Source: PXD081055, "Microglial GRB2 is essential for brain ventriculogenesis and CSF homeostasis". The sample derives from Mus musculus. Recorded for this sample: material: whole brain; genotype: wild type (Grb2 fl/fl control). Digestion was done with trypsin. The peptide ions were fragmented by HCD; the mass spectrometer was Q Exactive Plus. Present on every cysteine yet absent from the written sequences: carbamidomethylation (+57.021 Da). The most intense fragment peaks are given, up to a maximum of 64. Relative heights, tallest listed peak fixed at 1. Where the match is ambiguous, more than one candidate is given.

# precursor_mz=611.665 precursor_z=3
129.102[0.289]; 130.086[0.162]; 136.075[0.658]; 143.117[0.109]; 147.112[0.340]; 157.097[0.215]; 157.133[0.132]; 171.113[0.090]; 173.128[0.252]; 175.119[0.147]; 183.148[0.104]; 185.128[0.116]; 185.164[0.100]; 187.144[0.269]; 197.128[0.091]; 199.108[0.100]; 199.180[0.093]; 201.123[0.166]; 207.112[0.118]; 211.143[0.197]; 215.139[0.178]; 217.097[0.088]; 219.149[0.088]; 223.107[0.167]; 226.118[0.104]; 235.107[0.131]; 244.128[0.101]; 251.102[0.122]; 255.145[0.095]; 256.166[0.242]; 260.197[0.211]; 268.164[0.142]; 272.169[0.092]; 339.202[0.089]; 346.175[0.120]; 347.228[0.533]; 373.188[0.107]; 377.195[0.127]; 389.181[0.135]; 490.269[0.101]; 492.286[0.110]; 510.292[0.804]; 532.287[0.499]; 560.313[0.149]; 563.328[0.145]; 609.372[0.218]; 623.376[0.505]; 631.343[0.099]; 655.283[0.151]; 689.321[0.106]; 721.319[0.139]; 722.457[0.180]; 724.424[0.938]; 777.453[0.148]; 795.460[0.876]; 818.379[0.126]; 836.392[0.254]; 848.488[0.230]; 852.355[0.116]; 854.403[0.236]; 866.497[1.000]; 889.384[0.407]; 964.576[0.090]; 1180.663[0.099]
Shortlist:
- VGVFSYGSGLAATLYSLK 0.99
Modifications: none
Formula: C86H133N19O25
Calculated monoisotopic mass: 1831.9720 Da
Intensity explained: 71%
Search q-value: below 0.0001
Protein match: Hydroxymethylglutaryl-CoA synthase, cytoplasmic (Hmgcs1, Q8JZK9)
Protein's organism: Mus musculus
Residues the ladder does not order: V1-G2, F4-S5, G7-G9
Explained peaks:
129.102[0.289] [a2]; 130.086[0.162] [y1-NH3]; 136.075[0.658] [imm(Y)]; 143.117[0.109] [internal GL-CO]; 147.112[0.340] [y1]; 157.097[0.215] [b2]; 157.133[0.132] [internal LA-CO]; 171.113[0.090] [internal GL]; 173.128[0.252] [internal SL-CO]; 175.119[0.147] [none]; 183.148[0.104] [none]; 185.128[0.116] [internal LA]; 185.164[0.100] [none]; 187.144[0.269] [internal TL-CO]; 197.128[0.091] [internal TL-H2O]; 199.108[0.100] [none]; 199.180[0.093] [none]; 201.123[0.166] [internal SL]; 207.112[0.118] [internal FS-CO]; 211.143[0.197] [none]; 215.139[0.178] [internal TL]; 217.097[0.088] [internal FS-H2O]; 219.149[0.088] [none]; 223.107[0.167] [internal SY-CO]; 226.118[0.104] [internal AAT-H2O]; 235.107[0.131] [internal FS]; 244.128[0.101] [internal AAT]; 251.102[0.122] [internal SY]; 255.145[0.095] [none]; 256.166[0.242] [b3]; 260.197[0.211] [y2]; 268.164[0.142] [none]; 272.169[0.092] [none]; 339.202[0.089] [none]; 346.175[0.120] [none]; 347.228[0.533] [y3]; 373.188[0.107] [none]; 377.195[0.127] [none]; 389.181[0.135] [none]; 490.269[0.101] [b5]; 492.286[0.110] [y4-H2O]; 510.292[0.804] [y4]; 532.287[0.499] [none]; 560.313[0.149] [none]; 563.328[0.145] [none]; 609.372[0.218] [none]; 623.376[0.505] [y5]; 631.343[0.099] [none]; 655.283[0.151] [none]; 689.321[0.106] [none]; 721.319[0.139] [none]; 722.457[0.180] [none]; 724.424[0.938] [y6]; 777.453[0.148] [y7-H2O]; 795.460[0.876] [y7]; 818.379[0.126] [none]; 836.392[0.254] [b9-H2O]; 848.488[0.230] [y8-H2O]; 852.355[0.116] [none]; 854.403[0.236] [b9]; 866.497[1.000] [y8]; 889.384[0.407] [none]; 964.576[0.090] [none]; 1180.663[0.099] [y12]